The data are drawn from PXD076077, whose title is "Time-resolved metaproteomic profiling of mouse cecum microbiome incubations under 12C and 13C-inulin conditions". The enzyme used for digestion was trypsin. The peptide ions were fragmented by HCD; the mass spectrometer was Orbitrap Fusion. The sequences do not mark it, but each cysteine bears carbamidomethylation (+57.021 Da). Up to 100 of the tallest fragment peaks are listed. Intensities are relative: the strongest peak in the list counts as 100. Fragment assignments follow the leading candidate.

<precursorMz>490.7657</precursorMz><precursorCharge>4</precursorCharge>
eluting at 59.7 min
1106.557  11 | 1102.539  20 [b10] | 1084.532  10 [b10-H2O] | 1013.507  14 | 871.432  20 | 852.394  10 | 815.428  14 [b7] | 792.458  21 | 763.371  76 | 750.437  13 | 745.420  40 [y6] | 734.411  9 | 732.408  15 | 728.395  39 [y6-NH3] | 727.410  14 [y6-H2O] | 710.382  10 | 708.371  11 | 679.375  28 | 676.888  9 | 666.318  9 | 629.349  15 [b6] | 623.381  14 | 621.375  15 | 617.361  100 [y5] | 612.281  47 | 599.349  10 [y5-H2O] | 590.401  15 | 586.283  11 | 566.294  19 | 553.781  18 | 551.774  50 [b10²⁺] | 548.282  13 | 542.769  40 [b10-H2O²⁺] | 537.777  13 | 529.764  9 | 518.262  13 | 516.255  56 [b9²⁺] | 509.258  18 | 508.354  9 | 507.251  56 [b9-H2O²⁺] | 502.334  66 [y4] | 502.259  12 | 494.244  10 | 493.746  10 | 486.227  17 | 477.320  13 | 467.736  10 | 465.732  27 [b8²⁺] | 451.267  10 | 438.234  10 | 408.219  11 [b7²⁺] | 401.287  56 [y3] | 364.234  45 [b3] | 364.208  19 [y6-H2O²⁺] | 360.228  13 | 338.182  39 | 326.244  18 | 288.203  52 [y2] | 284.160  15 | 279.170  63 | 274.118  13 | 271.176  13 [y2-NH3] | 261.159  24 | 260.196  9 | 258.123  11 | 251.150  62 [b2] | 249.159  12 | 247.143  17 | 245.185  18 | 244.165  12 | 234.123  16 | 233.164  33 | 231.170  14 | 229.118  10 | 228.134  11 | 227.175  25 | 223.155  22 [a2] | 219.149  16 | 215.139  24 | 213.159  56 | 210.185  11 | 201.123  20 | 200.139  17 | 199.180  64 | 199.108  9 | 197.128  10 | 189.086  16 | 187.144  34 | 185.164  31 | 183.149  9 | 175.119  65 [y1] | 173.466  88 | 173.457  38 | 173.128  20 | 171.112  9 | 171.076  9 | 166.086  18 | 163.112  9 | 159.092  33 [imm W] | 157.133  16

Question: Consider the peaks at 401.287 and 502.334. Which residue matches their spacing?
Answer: Gap of 101.047 observed, consistent with residue mass 101.048 for threonine (T).

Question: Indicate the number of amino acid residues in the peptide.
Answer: Residues: 17.

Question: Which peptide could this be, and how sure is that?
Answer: LHLGHAWDTAIQDTLIR
Certainty: 99%

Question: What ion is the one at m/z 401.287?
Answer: The ion y3 accounts for m/z 401.287: the last 3 residues (LIR), charge 1+.

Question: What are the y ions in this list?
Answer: y1, y2, y3, y4, y5 and y6.

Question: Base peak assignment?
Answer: The signal at m/z 617.361 corresponds to y5, namely the last 5 residues (DTLIR), charge 1+.